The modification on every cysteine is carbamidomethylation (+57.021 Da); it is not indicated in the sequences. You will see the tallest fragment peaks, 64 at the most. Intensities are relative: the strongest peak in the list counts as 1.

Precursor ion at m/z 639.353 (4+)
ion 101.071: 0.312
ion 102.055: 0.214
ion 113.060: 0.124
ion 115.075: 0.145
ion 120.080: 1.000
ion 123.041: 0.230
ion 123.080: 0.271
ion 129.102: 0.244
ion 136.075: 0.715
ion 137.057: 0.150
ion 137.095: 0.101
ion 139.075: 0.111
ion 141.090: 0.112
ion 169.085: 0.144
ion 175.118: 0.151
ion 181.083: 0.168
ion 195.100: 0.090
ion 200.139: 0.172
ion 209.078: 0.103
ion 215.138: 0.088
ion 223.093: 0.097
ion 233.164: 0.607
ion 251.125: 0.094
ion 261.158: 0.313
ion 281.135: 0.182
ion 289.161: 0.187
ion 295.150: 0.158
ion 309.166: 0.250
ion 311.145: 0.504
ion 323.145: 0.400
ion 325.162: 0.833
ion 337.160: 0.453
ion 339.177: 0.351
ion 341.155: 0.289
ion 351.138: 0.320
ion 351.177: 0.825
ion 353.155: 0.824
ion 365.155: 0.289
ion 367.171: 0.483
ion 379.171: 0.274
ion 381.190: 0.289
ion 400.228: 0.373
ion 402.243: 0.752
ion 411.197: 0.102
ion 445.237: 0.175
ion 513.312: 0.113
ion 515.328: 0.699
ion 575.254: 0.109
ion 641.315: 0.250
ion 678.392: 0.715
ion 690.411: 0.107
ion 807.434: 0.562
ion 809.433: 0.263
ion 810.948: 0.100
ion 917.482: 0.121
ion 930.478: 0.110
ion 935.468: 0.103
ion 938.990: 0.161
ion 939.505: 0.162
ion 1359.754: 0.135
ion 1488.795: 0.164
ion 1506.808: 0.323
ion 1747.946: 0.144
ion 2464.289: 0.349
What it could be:
- FISTKLPDKTVEFLQEYIINR, probability 99%
Mods: none
Molecular formula: C119H188N28O34
Explained intensity: 40%
Backbone bonds with an ion: 10 of 20
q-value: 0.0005
Source protein: A-kinase anchor protein 8 (Akap8, Q9DBR0)
Position in protein: 417-437
Neutral mass: 2553.383 Da
Residues whose order the peaks leave open: F1-I2, S3-L6, P7-E12, L14-Q15
Identified fragments: 175.118 -> y1 | 289.161 -> y2 | 402.243 -> y3 | 515.328 -> y4 | 678.392 -> y5 | 807.434 -> y6 | 261.158 -> b2 | 690.411 -> b6 | 1359.754 -> b12 | 1506.808 -> b13 | 1747.946 -> b15 | 938.990 -> b16^2 | 917.482 -> y7-H2O | 1488.795 -> b13-H2O | 930.478 -> b16-NH3^2 | 233.164 -> a2 | 101.071 -> imm. Q | 102.055 -> imm. E | 120.080 -> imm. F | 136.075 -> imm. Y

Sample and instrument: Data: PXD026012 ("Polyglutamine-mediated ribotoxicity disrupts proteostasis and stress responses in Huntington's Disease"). Species in the dataset: Homo sapiens and Mus musculus. Experimental condition: method: HCD, Orbitrap MS/MS peak list (MaxQuant). The protein sample was treated with trypsin for digestion. Note that fragments of known charge are reported as if singly charged.